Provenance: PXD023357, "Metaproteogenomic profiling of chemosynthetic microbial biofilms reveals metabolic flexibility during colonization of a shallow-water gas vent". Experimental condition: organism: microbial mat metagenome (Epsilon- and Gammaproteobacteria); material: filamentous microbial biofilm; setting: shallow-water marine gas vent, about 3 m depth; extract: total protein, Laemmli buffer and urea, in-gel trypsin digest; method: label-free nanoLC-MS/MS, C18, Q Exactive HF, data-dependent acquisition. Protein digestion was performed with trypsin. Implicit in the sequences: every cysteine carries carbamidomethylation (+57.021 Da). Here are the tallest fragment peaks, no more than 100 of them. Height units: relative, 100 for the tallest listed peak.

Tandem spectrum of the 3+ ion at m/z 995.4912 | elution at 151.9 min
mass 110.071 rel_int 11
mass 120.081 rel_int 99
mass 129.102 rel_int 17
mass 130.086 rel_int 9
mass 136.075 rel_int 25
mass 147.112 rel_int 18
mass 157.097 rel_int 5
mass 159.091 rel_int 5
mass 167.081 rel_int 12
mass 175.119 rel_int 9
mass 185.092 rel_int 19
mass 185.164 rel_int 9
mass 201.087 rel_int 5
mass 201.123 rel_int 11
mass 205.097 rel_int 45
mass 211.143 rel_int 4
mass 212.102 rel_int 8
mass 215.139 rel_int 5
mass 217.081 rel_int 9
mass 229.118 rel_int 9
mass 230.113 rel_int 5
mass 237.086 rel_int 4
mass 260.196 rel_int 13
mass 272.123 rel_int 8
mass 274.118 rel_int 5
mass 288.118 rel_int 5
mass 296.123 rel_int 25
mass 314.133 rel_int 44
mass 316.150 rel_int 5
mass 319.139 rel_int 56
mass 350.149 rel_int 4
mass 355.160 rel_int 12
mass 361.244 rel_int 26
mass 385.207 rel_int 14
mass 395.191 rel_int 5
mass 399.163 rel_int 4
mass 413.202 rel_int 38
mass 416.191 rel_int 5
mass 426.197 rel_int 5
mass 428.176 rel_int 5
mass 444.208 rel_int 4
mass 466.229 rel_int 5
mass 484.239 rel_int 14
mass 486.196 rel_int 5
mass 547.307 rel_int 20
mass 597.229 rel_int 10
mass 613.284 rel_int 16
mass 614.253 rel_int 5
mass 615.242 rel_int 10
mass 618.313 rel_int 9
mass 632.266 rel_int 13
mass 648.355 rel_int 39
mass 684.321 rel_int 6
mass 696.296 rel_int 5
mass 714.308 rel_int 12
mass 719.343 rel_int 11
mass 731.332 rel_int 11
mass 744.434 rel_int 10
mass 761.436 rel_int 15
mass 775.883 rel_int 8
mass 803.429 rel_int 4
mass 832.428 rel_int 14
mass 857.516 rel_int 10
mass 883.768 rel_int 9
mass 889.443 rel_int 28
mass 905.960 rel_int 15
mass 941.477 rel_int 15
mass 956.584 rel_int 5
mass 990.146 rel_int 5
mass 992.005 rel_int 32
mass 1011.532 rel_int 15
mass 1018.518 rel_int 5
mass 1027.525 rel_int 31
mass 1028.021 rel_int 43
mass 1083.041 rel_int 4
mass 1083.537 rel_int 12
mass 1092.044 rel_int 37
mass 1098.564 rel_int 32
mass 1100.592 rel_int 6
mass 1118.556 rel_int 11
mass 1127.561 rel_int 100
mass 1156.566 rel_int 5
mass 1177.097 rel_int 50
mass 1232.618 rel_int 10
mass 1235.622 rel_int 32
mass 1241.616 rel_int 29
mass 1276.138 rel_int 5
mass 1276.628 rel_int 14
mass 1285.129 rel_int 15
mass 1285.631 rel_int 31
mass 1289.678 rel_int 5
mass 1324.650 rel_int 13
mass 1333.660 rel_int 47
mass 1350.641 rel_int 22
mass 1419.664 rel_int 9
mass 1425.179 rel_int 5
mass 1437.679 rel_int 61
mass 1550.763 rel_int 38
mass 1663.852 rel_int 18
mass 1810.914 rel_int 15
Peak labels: y1+ at 147.11, y2+ at 260.20, y3+ at 361.24, y5+ at 547.31, y6+ at 648.36, y7+ at 761.44, y9+ at 1011.53, y10+ at 1098.56, y11+ at 1235.62, y11++ at 618.31, y12+ at 1350.64, y13+ at 1437.68, y13++ at 719.34, y14+ at 1550.76, y14++ at 775.88, y15+ at 1663.85, y15++ at 832.43, y16+ at 1810.91, y16++ at 905.96, y17++ at 941.48, y18++ at 992.01, y19++ at 1027.53, y20++ at 1092.04, y21++ at 1127.56, y22++ at 1177.10, y23++ at 1241.62, y24++ at 1285.13, y25++ at 1333.66, y25+++ at 889.44, b2+ at 205.10, b3+ at 319.14, b4+ at 416.19, b6+ at 632.27, b7+ at 731.33, b27++ at 1419.66, y1-H2O+ at 129.10, y1-NH3+ at 130.09, y19-H2O++ at 1018.52, y20-H2O++ at 1083.04, y20-NH3++ at 1083.54, y21-H2O++ at 1118.56, y23-H2O++ at 1232.62, y24-H2O++ at 1276.14, y24-NH3++ at 1276.63, y25-H2O++ at 1324.65, b4-NH3+ at 399.16, b5-NH3+ at 486.20, b6-H2O+ at 614.25, b6-NH3+ at 615.24, b7-NH3+ at 714.31, internal-PS-CO at 157.10, internal-PS-H2O at 167.08, internal-PS at 185.09, internal-AE at 201.09, internal-LS at 201.12, internal-NP at 212.10, internal-IT at 215.14, internal-SE at 217.08, internal-EV at 229.12, internal-AEA at 272.12, internal-TGE at 288.12, internal-PSE-H2O at 296.12, internal-PSE at 314.13, internal-SEV at 316.15, internal-PSEV at 413.20, internal-NPSE at 428.18, internal-PSEVA at 484.24, internal-PSEVAE at 613.28, imm H at 110.07, imm F at 120.08, imm Y at 136.08, y19++ isotope at 1028.02, y24++ isotope at 1285.63
Hits:
  FGNPSEVAEATAFLLSDHSSYITGETLK: 99%
Modifications: none; Precursor mass error: +2.2 ppm; Matched intensity: 90%; Bond coverage: 24 of 27; Neutral mass: 2983.452 Da; Order not fixed by the main ion series: F1-G2, S20-Y21, G24-E25